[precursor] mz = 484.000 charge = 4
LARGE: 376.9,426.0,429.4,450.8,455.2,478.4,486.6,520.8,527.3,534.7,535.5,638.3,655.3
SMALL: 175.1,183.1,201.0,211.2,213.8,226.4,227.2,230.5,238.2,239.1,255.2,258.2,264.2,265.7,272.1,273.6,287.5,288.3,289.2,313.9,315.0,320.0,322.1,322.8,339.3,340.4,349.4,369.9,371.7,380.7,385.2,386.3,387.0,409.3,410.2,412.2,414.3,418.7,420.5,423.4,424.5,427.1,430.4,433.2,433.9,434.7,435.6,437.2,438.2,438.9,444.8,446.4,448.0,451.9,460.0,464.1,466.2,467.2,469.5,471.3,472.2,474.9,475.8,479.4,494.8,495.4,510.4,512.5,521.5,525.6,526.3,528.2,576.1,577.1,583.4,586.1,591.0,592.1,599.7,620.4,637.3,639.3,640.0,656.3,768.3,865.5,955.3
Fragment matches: 175.1 y1; 289.2 y2; 426.0 y3; 213.8 y3++; 527.3 y4; 655.3 y5; 768.3 y6; 865.5 y7; 433.2 y7++; 478.4 b7++; 534.7 b8++; 583.4 b9++; 637.3 y5-H2O; 638.3 y5-NH3; 322.1 b5-H3PO4++; 429.4 b7-H3PO4++; 591.0 b10-H3PO4++; 427.1 y3 isotope; 528.2 y4 isotope; 639.3 y5-NH3 isotope; 656.3 y5 isotope
Plausible peptides:
#1 FRRNS[+79.9663]VDIPLQTHNR (confidence 0.99)
Chemical formula: C79H130N29O26P | Calculated mass: 1931.9479 Da | Intensity explained: 46% | Bond coverage: 8 of 14 | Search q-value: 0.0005 | Organism: Saccharomyces cerevisiae | Order not shown by the fragments: F1-D7

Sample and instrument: The material is from Saccharomyces cerevisiae. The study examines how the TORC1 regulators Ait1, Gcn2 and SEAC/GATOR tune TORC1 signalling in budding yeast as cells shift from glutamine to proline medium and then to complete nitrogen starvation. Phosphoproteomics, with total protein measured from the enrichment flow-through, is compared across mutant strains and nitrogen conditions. Enzyme used for proteolysis: trypsin. Instrument: Orbitrap Fusion Lumos. MS2 resolution: low (0.5 m/z tolerance).